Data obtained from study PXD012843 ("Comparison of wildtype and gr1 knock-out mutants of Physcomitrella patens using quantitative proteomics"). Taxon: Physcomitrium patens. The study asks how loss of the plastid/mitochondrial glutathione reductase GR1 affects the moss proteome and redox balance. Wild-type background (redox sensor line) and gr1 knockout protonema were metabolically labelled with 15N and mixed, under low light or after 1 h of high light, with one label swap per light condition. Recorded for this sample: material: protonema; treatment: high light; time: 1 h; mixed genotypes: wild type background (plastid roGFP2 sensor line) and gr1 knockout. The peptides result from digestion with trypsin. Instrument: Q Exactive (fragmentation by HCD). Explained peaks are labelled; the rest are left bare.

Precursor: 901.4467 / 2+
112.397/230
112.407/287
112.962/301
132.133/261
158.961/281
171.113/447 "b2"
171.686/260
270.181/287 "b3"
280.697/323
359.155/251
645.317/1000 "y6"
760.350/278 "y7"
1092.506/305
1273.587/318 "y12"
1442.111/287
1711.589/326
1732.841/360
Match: VAVASTGDELVDPQDGTK
Chance of being right: 90%
Modified residues: none
Chemical formula: C75H124N20O31
Monoisotopic mass: 1800.8741 Da
Precursor error: +2.6 ppm
Bonds covered: 5 of 17
Organism: Physcomitrium patens